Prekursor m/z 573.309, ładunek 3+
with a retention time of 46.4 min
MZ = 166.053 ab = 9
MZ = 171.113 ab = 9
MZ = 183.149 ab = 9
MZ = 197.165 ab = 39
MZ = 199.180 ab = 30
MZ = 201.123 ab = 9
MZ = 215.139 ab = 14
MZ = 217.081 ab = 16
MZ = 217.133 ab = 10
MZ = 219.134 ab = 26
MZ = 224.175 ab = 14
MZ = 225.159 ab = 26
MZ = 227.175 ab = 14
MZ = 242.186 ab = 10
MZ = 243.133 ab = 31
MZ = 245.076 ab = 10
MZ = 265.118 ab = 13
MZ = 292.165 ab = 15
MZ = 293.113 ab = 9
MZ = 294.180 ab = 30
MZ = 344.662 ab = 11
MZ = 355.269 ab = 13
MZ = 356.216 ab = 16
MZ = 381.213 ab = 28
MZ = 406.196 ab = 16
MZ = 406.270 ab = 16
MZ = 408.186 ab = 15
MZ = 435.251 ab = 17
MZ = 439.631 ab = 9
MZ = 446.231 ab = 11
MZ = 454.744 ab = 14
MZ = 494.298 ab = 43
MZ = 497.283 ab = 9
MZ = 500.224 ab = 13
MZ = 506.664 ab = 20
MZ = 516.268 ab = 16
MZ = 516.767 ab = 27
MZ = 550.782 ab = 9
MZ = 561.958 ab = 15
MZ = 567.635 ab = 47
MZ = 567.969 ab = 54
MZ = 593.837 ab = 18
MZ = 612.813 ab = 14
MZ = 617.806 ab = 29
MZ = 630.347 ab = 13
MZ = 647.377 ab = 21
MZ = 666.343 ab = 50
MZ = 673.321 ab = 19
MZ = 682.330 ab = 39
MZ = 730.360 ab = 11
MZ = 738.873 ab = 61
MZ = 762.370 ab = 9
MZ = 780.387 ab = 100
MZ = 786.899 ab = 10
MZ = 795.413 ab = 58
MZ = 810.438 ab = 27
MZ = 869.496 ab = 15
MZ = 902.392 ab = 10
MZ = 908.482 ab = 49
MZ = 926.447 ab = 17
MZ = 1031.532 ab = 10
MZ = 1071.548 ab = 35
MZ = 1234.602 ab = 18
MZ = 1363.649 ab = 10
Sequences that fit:
1. KLIEYYKNGDLSFK - 99%
Mods: none; Elemental formula: C81H124N18O23; Calculated monoisotopic mass: 1716.9087 Da; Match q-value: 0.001; Protein: Glucosamine-6-phosphate deaminase 1 (GNPDA1, P46926); Protein positions: 51-64; Neutral mass: 1716.905 Da
Fragment matches: 294.180 y2, 381.213 y3, 494.298 y4, 666.343 y6, 780.387 y7, 908.482 y8, 454.744 y8(2+), 1071.548 y9, 1234.602 y10, 617.806 y10(2+), 1363.649 y11, 682.330 y11(2+), 738.873 y12(2+), 795.413 y13(2+), 242.186 b2, 355.269 b3, 647.377 b5, 810.438 b6, 612.813 b10(2+), 762.370 y7-18, 446.231 y8-17(2+), 673.321 y11-18(2+), 730.360 y12-17(2+), 786.899 y13-17(2+), 224.175 b2-18, 225.159 b2-17, 630.347 b5-17, 567.635 precursor-17(3+), 199.180 internal LI-28, 201.123 internal LS, 215.139 internal IE-28, 227.175 internal LI, 243.133 internal IE, 265.118 internal EY-28, 292.165 internal YK, 293.113 internal EY, 356.216 internal LIE, 406.196 internal IEY, 567.969 precursor-17(3+) 13C

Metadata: Species of origin: Homo sapiens. The study tests how the acetonitrile concentration used to elute MHC class I ligands from C18 cartridges changes which ligands are recovered, including modified peptides and allele-specific ligands. Immunoprecipitated MHC eluates from one cell line lysate were split and eluted with 5%, 20%, 35%, 50% acetonitrile or a sequential mix. The data also support a new MHC class I ligand prediction algorithm. W6/32 immunoprecipitation of MHC class I from CHAPS lysates, TFA elution, split onto C18 Sep-Pak with 5/20/35/50% ACN or sequential elution, C18 desalting; nanoLC (EASY-nLC 1200, C18-AQ, 44 min) on Orbitrap Exploris 480 / Q Exactive, DDA. Experimental condition: strain: LP-1; material: cell line MHC class I immunopeptides; extract: 35% acetonitrile C18 elution. The samples were not digested with a protease. Precursors were fragmented using HCD.